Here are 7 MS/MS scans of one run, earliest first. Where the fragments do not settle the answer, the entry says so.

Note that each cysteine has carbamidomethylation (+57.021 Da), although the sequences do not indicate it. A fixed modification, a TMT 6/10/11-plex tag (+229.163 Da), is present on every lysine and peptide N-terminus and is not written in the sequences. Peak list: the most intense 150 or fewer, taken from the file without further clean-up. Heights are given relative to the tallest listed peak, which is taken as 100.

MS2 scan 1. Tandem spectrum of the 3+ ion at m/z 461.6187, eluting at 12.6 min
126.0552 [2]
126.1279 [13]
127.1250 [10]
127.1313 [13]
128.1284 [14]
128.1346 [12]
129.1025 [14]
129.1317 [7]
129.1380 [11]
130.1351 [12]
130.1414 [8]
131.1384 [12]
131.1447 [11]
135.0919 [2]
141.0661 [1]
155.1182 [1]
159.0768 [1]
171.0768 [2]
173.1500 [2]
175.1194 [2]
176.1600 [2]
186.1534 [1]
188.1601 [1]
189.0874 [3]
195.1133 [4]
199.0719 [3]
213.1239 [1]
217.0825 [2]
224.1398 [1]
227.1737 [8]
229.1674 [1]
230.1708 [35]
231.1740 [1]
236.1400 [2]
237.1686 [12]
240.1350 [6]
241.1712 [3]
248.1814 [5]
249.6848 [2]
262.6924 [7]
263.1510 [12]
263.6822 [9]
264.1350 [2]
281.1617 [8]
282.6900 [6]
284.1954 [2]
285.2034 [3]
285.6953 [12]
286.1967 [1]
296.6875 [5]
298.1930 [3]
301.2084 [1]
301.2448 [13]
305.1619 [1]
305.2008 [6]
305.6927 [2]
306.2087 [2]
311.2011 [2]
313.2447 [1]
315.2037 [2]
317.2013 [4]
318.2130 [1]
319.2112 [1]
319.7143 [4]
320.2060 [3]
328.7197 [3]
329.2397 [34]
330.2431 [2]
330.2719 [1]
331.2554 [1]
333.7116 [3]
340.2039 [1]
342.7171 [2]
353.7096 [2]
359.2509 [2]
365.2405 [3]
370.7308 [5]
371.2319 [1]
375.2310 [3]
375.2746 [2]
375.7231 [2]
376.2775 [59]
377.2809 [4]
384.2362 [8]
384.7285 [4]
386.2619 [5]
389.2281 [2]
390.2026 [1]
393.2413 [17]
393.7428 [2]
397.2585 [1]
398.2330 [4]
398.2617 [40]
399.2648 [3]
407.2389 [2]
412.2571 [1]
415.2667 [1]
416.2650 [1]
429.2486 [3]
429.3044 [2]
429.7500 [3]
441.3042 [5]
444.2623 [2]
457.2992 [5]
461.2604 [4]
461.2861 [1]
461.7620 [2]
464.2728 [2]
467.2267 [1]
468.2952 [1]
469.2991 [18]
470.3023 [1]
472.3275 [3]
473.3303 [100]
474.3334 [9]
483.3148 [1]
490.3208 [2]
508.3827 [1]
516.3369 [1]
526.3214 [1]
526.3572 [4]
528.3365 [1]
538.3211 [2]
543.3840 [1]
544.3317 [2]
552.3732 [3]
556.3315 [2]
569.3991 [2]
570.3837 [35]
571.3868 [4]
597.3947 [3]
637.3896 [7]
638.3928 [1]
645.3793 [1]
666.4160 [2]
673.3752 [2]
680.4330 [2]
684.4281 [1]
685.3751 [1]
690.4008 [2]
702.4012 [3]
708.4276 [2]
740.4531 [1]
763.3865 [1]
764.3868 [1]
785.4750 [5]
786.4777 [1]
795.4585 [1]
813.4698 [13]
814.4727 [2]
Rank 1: VTAPQSPPK 50%
Assigned peaks: {"376.2775": "y1+", "473.3303": "y2+", "237.1686": "y2++", "570.3837": "y3+", "285.6953": "y3++", "785.4750": "y5+", "393.2413": "y5++", "329.2397": "b1+", "813.4698": "b6+", "359.2509": "y1-NH3+", "552.3732": "y3-H2O+", "320.2060": "y4-H2O++", "384.2362": "y5-H2O++", "384.7285": "y5-NH3++", "483.3148": "b3-H2O+", "708.4276": "b5-H2O+", "795.4585": "b6-H2O+", "301.2448": "a1+", "195.1133": "internal PP", "230.1708": "cleaved tag", "126.1279": "reporter", "127.1250": "reporter", "127.1313": "reporter", "128.1284": "reporter", "128.1346": "reporter", "129.1317": "reporter", "129.1380": "reporter", "130.1351": "reporter", "130.1414": "reporter", "131.1384": "reporter", "131.1447": "reporter", "231.1740": "cleaved tag iso1", "286.1967": "y3++ iso1", "330.2431": "b1+ iso1", "377.2809": "y1+ iso1", "393.7428": "y5++ iso1", "474.3334": "y2+ iso1", "571.3868": "y3+ iso1", "786.4777": "y5+ iso1", "814.4727": "b6+ iso1"}

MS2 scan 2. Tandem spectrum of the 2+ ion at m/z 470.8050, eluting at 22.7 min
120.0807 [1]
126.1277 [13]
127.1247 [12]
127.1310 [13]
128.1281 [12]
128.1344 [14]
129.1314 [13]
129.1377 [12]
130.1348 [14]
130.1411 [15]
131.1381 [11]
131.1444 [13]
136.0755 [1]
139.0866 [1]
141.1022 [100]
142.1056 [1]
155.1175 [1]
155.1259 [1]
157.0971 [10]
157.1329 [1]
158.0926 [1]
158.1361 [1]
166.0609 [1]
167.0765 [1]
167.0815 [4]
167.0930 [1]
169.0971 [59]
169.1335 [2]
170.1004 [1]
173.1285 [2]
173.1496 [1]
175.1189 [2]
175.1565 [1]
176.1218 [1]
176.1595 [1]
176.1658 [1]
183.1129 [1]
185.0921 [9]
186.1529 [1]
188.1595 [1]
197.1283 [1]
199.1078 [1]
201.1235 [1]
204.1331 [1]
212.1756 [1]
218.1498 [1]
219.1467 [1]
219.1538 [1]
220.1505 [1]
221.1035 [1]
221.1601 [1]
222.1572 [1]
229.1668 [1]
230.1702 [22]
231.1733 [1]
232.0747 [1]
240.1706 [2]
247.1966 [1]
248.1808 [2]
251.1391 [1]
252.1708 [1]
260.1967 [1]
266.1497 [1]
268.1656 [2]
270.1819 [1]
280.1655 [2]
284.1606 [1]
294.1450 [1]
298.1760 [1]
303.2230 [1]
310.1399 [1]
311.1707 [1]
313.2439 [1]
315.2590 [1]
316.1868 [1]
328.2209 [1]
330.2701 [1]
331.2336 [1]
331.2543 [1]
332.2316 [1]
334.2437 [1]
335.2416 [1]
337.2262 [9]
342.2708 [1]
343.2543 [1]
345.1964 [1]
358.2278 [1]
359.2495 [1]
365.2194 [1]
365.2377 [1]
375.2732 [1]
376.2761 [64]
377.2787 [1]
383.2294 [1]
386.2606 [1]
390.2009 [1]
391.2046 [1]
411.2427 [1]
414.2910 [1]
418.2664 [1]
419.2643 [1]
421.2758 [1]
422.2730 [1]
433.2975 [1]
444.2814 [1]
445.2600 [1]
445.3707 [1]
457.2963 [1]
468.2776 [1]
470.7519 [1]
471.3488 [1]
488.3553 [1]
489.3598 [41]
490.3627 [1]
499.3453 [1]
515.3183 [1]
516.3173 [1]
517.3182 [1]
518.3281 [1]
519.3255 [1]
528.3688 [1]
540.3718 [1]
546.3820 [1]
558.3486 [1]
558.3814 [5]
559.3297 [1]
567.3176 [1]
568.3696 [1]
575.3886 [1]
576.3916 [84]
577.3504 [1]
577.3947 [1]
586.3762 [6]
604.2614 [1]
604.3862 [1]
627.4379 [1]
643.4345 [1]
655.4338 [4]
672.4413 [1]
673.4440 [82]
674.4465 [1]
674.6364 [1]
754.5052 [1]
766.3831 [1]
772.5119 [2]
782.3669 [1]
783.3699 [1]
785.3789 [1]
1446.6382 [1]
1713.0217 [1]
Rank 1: unidentified

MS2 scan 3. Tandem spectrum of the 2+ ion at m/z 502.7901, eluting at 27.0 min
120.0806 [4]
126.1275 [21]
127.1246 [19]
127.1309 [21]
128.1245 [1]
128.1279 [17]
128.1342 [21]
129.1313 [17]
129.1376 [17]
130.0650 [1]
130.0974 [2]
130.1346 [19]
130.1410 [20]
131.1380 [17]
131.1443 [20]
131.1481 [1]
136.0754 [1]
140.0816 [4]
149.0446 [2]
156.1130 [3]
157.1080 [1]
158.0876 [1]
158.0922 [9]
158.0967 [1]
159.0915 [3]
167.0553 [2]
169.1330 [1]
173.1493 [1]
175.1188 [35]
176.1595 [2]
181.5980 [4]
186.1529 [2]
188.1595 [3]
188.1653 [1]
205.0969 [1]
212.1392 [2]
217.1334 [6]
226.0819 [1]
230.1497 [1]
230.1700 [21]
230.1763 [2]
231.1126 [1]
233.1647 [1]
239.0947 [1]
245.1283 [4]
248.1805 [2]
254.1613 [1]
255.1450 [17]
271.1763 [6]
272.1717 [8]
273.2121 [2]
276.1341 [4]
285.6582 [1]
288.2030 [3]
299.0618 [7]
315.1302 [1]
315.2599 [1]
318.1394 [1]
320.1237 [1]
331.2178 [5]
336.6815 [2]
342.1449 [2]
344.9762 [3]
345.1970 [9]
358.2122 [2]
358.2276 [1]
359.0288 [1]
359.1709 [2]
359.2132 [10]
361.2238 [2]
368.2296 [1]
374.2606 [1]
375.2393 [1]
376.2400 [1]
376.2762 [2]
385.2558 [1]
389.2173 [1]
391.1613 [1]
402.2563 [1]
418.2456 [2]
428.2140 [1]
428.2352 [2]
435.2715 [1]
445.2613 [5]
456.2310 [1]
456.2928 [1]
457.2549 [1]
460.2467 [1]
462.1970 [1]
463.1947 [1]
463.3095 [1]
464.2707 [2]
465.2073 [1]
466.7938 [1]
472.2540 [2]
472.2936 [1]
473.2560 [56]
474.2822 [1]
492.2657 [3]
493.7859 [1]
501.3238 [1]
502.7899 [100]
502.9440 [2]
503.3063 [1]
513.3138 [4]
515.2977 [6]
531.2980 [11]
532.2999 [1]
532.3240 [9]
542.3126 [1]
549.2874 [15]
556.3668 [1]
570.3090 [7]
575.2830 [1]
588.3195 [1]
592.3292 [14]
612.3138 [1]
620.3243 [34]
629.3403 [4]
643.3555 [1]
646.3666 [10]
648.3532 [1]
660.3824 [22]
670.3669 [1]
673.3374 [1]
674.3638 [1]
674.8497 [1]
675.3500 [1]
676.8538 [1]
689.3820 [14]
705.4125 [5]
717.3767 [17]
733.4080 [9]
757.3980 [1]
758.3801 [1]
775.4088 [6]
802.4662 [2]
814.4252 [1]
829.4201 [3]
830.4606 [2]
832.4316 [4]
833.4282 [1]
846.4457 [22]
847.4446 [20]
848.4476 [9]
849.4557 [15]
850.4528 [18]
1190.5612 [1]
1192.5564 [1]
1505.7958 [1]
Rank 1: DFGAIPR 99%
Mods: only the fixed ones
Matched intensity: 58%
Protein: Dihydropyrimidinase-related protein 5 (Dpysl5, Q9JHU0)
Assigned peaks: {"175.1188": "y1+", "272.1717": "y2+", "385.2558": "y3+", "456.2928": "y4+", "513.3138": "y5+", "660.3824": "y6+", "345.1970": "b1+", "492.2657": "b2+", "549.2874": "b3+", "620.3243": "b4+", "733.4080": "b5+", "830.4606": "b6+", "157.1080": "y1-H2O+", "158.0922": "y1-NH3+", "254.1613": "y2-H2O+", "255.1450": "y2-NH3+", "368.2296": "y3-NH3+", "643.3555": "y6-NH3+", "464.2707": "a2+", "592.3292": "a4+", "705.4125": "a5+", "802.4662": "a6+", "493.7859": "p-H2O++", "502.7899": "p++", "276.1341": "internal FGA", "389.2173": "internal FGAI", "120.0806": "immonium F", "230.1700": "cleaved tag", "126.1275": "reporter", "127.1246": "reporter", "127.1309": "reporter", "128.1245": "reporter", "128.1279": "reporter", "128.1342": "reporter", "129.1313": "reporter", "129.1376": "reporter", "130.1346": "reporter", "130.1410": "reporter", "131.1380": "reporter", "131.1443": "reporter", "131.1481": "reporter"}

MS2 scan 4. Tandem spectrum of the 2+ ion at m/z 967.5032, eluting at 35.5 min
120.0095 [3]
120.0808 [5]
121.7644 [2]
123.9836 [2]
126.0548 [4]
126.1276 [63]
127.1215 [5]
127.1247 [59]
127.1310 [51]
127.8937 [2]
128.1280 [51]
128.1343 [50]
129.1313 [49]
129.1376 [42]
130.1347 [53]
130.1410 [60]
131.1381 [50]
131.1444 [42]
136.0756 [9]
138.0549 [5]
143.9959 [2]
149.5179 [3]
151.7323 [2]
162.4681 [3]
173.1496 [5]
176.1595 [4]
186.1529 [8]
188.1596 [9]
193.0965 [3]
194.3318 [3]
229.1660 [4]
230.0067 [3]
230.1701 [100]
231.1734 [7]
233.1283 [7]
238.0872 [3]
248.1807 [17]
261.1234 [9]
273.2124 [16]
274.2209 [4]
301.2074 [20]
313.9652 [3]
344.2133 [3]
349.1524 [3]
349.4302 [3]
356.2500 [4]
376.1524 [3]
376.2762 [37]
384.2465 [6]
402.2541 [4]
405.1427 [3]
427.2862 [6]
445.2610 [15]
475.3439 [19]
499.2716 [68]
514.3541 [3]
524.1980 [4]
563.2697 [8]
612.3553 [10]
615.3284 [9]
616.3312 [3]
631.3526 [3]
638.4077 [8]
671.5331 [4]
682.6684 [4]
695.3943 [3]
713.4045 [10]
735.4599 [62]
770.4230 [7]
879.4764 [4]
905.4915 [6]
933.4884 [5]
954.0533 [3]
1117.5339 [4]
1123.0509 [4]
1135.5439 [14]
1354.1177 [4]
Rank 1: AM[Oxidation]DITGYSDPYVK 65%
Assigned peaks: {"376.2762": "y1+", "475.3439": "y2+", "638.4077": "y3+", "735.4599": "y4+", "301.2074": "b1+", "563.2697": "b3+", "384.2465": "b2-CH4SO+", "499.2716": "b3-CH4SO+", "612.3553": "b4-CH4SO+", "713.4045": "b5-CH4SO+", "770.4230": "b6-CH4SO+", "933.4884": "b7-CH4SO+", "1135.5439": "b9-CH4SO+", "273.2124": "a1+", "376.1524": "internal M[Oxidation]DI", "136.0756": "immonium Y", "230.1701": "cleaved tag", "126.1276": "reporter", "127.1215": "reporter", "127.1247": "reporter", "127.1310": "reporter", "128.1280": "reporter", "128.1343": "reporter", "129.1313": "reporter", "129.1376": "reporter", "130.1347": "reporter", "130.1410": "reporter", "131.1381": "reporter", "131.1444": "reporter", "231.1734": "cleaved tag iso1"}

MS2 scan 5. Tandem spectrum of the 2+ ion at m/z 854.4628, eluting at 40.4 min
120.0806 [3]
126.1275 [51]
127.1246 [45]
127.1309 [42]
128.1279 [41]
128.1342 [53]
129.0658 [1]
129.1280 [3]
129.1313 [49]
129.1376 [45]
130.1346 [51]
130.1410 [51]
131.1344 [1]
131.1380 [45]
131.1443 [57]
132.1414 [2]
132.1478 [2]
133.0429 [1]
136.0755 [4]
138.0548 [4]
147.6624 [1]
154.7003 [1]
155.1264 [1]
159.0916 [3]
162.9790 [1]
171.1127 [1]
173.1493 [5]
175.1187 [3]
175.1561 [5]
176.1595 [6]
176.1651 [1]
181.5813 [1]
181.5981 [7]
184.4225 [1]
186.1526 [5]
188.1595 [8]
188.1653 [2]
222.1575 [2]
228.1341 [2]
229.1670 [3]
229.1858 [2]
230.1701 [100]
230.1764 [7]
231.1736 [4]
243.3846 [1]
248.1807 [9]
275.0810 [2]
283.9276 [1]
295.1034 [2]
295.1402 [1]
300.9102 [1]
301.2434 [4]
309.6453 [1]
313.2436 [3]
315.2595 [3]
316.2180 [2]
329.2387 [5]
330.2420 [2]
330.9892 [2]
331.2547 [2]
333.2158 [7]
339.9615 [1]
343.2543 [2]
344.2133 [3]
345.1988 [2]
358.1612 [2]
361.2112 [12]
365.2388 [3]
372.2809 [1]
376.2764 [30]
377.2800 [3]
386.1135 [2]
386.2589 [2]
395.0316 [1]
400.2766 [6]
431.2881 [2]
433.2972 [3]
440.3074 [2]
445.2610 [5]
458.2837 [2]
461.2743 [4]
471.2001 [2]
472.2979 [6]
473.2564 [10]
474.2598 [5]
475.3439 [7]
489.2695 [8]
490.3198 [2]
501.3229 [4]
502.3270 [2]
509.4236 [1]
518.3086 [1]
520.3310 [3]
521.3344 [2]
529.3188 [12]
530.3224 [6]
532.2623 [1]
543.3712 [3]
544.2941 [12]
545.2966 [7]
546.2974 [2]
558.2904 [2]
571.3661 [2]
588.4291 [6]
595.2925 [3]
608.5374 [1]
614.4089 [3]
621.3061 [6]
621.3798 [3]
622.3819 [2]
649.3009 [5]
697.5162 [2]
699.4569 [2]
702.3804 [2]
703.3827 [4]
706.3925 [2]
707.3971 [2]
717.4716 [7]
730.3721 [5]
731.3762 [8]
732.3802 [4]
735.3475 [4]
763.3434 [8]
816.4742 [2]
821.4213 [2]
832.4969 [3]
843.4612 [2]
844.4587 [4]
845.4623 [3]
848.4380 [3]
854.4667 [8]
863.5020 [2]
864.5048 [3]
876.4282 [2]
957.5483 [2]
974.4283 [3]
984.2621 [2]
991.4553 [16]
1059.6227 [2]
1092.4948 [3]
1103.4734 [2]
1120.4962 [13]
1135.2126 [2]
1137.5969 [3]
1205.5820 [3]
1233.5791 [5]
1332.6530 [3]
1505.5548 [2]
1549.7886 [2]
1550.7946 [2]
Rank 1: VQEEEM[Oxidation]ELVK 55%
Assigned peaks: {"376.2764": "y1+", "475.3439": "y2+", "588.4291": "y3+", "717.4716": "y4+", "864.5048": "y5+", "329.2387": "b1+", "991.4553": "b6+", "1120.4962": "b7+", "1233.5791": "b8+", "1332.6530": "b9+", "699.4569": "y4-H2O+", "974.4283": "b6-NH3+", "1103.4734": "b7-NH3+", "301.2434": "a1+", "854.4667": "p++", "230.1701": "cleaved tag", "126.1275": "reporter", "127.1246": "reporter", "127.1309": "reporter", "128.1279": "reporter", "128.1342": "reporter", "129.1280": "reporter", "129.1313": "reporter", "129.1376": "reporter", "130.1346": "reporter", "130.1410": "reporter", "131.1344": "reporter", "131.1380": "reporter", "131.1443": "reporter", "132.1414": "reporter iso1", "132.1478": "reporter iso1", "231.1736": "cleaved tag iso1", "330.2420": "b1+ iso1", "377.2800": "y1+ iso1"}

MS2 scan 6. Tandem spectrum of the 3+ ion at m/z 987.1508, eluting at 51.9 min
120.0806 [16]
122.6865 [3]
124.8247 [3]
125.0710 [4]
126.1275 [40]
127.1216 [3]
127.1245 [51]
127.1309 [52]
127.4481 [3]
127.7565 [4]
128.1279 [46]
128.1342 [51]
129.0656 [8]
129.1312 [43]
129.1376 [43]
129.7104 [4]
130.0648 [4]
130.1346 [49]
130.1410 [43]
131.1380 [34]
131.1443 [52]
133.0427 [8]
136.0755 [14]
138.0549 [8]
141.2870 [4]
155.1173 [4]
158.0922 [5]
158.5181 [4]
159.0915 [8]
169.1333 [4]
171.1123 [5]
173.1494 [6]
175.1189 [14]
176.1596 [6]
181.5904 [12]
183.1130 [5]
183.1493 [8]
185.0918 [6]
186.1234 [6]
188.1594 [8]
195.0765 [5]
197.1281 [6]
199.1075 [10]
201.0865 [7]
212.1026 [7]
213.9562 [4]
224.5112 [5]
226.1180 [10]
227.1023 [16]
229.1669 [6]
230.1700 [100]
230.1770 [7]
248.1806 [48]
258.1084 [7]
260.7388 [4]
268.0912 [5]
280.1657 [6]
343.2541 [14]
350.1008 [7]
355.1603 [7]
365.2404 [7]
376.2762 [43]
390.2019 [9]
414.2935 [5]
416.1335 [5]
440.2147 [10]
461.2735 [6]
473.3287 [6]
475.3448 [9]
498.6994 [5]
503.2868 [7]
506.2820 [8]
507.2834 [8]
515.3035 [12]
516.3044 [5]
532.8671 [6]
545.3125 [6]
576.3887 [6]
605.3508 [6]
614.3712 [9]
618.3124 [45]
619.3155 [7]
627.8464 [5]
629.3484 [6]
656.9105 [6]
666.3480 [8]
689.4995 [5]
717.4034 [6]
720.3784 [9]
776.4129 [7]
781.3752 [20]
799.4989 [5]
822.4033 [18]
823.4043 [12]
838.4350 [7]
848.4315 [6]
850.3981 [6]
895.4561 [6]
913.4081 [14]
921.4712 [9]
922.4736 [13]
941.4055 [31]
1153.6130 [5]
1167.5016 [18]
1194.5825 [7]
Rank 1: CVEYCPEVNVMVTGSWDQTVK 90%
Mods: only the fixed ones
Matched intensity: 61%
Assigned peaks: {"376.2762": "y1+", "475.3448": "y2+", "576.3887": "y3+", "503.2868": "y6++", "390.2019": "b1+", "618.3124": "b3+", "781.3752": "b4+", "941.4055": "b5+", "1167.5016": "b7+", "838.4350": "y13-H2O++", "461.2735": "a2+", "913.4081": "a5+", "440.2147": "internal PEVN", "133.0427": "immonium C(cam)", "136.0755": "immonium Y", "159.0915": "immonium W", "230.1700": "cleaved tag", "126.1275": "reporter", "127.1216": "reporter", "127.1245": "reporter", "127.1309": "reporter", "128.1279": "reporter", "128.1342": "reporter", "129.1312": "reporter", "129.1376": "reporter", "130.1346": "reporter", "130.1410": "reporter", "131.1380": "reporter", "131.1443": "reporter", "619.3155": "b3+ iso1"}

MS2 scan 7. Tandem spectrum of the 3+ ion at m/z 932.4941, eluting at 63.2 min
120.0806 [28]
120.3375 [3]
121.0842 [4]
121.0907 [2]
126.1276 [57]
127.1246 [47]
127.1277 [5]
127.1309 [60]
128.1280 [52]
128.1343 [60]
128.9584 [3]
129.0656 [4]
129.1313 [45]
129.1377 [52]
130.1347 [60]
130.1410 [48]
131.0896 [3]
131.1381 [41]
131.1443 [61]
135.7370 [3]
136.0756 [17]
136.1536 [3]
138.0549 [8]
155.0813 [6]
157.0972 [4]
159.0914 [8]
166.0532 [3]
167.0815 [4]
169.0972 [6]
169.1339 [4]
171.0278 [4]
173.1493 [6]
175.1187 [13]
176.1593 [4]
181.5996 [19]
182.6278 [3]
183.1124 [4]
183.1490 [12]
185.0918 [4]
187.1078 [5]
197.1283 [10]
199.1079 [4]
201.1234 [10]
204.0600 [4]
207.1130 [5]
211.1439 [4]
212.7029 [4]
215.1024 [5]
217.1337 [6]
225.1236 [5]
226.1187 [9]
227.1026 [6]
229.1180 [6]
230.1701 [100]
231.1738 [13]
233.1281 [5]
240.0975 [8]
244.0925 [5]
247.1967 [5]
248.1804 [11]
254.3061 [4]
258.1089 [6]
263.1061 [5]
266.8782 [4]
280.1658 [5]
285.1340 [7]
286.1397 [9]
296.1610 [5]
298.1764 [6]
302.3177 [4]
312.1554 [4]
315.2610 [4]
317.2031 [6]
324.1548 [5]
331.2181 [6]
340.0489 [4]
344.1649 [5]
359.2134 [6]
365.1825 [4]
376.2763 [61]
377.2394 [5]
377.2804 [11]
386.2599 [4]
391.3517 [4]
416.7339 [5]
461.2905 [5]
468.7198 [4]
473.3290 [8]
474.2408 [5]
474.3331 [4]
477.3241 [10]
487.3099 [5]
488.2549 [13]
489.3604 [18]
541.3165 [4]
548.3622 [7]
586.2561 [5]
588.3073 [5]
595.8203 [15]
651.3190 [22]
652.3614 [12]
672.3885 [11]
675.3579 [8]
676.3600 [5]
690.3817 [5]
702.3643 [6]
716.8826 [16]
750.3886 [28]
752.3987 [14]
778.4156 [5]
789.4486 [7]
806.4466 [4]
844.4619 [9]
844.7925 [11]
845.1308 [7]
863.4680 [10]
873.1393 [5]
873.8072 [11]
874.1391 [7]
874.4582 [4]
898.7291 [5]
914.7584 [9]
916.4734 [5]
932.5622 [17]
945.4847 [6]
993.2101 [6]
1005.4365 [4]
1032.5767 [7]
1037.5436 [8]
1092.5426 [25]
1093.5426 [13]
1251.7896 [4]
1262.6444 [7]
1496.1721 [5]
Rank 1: EEYVLNDIGVIFHGDFNDIK 98%
Mods: only the fixed ones
Matched intensity: 61%
Protein: Coagulation factor XIII A chain (F13a1, A6J7C8)
Assigned peaks: {"376.2763": "y1+", "489.3604": "y2+", "1037.5436": "y7+", "359.2134": "b1+", "488.2549": "b2+", "651.3190": "b3+", "750.3886": "b4+", "863.4680": "b5+", "1092.5426": "b7+", "1262.6444": "b9+", "331.2181": "a1+", "286.1397": "internal DIG", "120.0806": "immonium F", "136.0756": "immonium Y", "230.1701": "cleaved tag", "126.1276": "reporter", "127.1246": "reporter", "127.1277": "reporter", "127.1309": "reporter", "128.1280": "reporter", "128.1343": "reporter", "129.1313": "reporter", "129.1377": "reporter", "130.1347": "reporter", "130.1410": "reporter", "131.1381": "reporter", "131.1443": "reporter", "121.0842": "immonium F iso1", "231.1738": "cleaved tag iso1", "377.2804": "y1+ iso1", "1093.5426": "b7+ iso1"}

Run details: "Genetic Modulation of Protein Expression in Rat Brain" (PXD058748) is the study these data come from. This sample is of Rattus norvegicus origin. Proteins were digested with trypsin. Fragmentation by HCD; spectra measured on Orbitrap Fusion.